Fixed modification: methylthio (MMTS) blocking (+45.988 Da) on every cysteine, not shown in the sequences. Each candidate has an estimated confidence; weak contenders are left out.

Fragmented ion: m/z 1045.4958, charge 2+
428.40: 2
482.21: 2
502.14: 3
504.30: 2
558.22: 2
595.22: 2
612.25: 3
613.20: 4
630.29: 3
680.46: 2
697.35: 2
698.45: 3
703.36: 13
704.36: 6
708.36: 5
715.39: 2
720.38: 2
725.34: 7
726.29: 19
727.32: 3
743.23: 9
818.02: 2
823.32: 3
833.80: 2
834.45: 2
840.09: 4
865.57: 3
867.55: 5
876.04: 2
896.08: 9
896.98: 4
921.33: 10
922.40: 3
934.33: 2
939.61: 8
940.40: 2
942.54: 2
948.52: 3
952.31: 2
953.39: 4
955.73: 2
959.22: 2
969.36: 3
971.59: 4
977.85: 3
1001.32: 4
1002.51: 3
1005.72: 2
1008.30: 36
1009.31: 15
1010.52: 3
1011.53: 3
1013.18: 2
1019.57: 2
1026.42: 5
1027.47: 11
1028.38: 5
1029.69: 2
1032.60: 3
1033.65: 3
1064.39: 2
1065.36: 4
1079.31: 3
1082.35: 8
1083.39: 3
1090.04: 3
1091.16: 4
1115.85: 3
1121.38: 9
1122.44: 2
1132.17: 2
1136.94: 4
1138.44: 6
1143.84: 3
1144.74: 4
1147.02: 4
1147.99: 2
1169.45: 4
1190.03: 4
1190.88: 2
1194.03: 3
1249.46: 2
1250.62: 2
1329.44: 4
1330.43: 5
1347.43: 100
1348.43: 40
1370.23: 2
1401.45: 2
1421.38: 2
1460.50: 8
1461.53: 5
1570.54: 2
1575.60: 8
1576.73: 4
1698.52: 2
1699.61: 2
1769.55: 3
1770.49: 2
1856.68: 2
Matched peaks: 921.33 -> y9 | 1008.30 -> y10 | 1121.38 -> y11 | 1347.43 -> y13 | 1460.50 -> y14 | 1575.60 -> y15 | 896.08 -> y17²⁺ | 953.39 -> y18²⁺ | 743.23 -> b7 | 969.36 -> b9 | 1082.35 -> b10 | 1169.45 -> b11 | 1570.54 -> b15 | 1856.68 -> b18 | 502.14 -> y5-H2O | 1329.44 -> y13-H2O | 1330.43 -> y13-NH3 | 612.25 -> b6-H2O | 613.20 -> b6-NH3 | 725.34 -> b7-H2O | 726.29 -> b7-NH3 | 823.32 -> b8-NH3 | 952.31 -> b9-NH3 | 1064.39 -> b10-H2O | 1065.36 -> b10-NH3 | 727.32 -> b7-NH3 iso1 | 922.40 -> y9 iso1 | 1009.31 -> y10 iso1 | 1083.39 -> b10 iso1 | 1122.44 -> y11 iso1 | 1348.43 -> y13 iso1 | 1461.53 -> y14 iso1 | 1576.73 -> y15 iso1
ID: LANSEDLPEISSNEAQASSK (0.99)
Modified residues: none | Elemental formula: C85H140N24O37 | Monoisotopic mass: 2088.9811 Da | Mass error: -1.9 ppm | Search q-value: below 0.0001 | Order not shown by the fragments: L1-A2, S4-E5, P8-E9, S12-A15, Q16-S18, S19-K20

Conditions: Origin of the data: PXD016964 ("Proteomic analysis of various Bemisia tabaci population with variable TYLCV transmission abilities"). Sample from Bemisia tabaci. Experimental condition: material: whole adult insects; medium: cotton seedlings. The protein sample was treated with trypsin for digestion. Acquisition instrument: LTQ Orbitrap Velos. Fragment m/z values are accurate only to about 0.5.